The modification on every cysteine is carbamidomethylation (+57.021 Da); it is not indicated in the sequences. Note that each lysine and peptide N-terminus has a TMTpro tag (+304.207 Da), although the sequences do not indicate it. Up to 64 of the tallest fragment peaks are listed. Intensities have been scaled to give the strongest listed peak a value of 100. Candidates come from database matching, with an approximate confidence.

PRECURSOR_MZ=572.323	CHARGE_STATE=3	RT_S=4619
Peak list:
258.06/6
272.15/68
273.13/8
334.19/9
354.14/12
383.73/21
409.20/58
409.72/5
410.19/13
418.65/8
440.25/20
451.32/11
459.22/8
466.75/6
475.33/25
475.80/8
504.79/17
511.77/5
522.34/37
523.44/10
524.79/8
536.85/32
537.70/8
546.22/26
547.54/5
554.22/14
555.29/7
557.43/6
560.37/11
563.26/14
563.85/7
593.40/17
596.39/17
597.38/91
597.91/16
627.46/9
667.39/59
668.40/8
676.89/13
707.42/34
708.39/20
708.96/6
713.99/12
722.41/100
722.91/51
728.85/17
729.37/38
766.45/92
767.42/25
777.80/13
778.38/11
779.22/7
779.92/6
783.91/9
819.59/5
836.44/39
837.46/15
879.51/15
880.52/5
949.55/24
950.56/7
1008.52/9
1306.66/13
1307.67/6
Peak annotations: 722.41 b11^2, 766.45 b5, 597.38 b9^2, 272.15 y2, 667.39 b4, 409.20 y3, 836.44 y7, 522.34 y4, 707.42 y6, 475.33 y8^2, 767.42 b5 iso1, 949.55 y8, 383.73 b5^2, 708.39 y6 iso1, 440.25 b6^2, 504.79 b7^2, 593.40 y5, 596.39 b3, 837.46 y7 iso1, 879.51 b6, 1306.66 b10, 354.14 y6^2, 560.37 y10^2, 523.44 y4 iso1, 1008.52 b7, 334.19 b4^2, 418.65 y7^2, 668.40 b4 iso1, 524.79 y9^2, 950.56 y8 iso1, 1307.67 b10 iso1, 880.52 b6 iso1, 409.72 y7-H2O^2
Best match: AGYAVLENALHPR
Match confidence: very high
PTMs: only the fixed ones; Elemental formula: C71[13C]7H124N20[15N]2O21; Monoisotopic mass: 1713.9487 Da; Bond coverage: 9 of 12; Protein: Uncharacterized protein (KY5_0716, A0A291Q2N8); Location: 186-198; Taxon: Streptomyces formicae; Observed mass: 1713.947 Da; Stretches of unproven order: A1-Y3, P12-R13

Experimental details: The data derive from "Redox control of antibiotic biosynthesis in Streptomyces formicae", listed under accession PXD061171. Source species: Streptomyces formicae. Conditions of this sample: material: whole-cell biomass; medium: SFM agar; time: 5 days growth. Digestion protease: trypsin. Mass spectrometer Orbitrap Eclipse, fragmentation CID. MS2 resolution: low (0.5 m/z tolerance).